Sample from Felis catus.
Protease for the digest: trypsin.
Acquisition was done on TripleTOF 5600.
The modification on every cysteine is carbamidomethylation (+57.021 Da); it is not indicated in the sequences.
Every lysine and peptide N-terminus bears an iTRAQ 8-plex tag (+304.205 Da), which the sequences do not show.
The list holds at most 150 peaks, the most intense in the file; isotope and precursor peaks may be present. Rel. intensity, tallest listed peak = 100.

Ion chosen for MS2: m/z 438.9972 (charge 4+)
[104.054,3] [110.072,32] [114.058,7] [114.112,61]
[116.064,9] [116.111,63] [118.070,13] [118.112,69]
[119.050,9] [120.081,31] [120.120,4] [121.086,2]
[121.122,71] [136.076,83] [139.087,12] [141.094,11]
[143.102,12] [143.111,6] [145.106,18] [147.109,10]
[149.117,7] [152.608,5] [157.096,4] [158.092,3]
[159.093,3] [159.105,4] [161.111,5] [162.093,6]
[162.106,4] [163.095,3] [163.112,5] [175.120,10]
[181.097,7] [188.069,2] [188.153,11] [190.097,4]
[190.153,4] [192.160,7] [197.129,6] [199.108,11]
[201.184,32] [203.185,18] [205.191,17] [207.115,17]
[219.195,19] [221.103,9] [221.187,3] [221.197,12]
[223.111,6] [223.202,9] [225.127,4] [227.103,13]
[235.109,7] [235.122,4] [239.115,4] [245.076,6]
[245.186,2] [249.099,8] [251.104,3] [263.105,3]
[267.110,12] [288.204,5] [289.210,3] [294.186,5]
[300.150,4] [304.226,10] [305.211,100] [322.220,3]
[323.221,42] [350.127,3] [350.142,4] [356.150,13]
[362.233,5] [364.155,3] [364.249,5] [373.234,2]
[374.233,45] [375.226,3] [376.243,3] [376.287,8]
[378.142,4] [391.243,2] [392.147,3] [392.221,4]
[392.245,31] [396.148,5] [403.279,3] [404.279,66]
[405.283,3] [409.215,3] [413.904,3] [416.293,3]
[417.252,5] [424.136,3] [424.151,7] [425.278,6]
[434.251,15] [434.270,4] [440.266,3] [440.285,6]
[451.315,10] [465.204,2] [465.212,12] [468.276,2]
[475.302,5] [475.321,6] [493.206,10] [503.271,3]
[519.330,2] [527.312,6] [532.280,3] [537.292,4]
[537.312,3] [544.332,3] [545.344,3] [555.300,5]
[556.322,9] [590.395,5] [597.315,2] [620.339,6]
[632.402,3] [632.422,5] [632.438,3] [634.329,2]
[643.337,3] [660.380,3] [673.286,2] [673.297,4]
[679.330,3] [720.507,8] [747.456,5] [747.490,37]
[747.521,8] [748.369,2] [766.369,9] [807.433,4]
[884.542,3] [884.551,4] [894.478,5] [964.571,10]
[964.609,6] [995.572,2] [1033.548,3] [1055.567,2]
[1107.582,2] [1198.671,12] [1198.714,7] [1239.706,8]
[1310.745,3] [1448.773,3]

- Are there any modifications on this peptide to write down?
  No reportable modification.

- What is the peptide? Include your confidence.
  SYSFDEIRK
Estimated confidence: almost certain

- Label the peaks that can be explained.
  114.112 (tag reporter); 116.111 (tag reporter); 118.112 (tag reporter); 120.120 (tag reporter); 121.122 (tag reporter); 136.076 (imm(Y)); 305.211 (tag ion); 364.249 (a1); 392.245 (b1); 425.278 (y4^2+); 451.315 (y1); 527.312 (a2); 537.292 (b2-H2O); 555.300 (b2); 556.322 (y6^2+); 590.395 (y2-NH3); 720.507 (y3); 964.571 (y5); 1198.671 (y7)

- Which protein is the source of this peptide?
  Nicotinamide phosphoribosyltransferase (NAMPT, A0ABI7XB65), residues 495 to 503.

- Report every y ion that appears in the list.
  y1, y3, y4, y5, y6 and y7.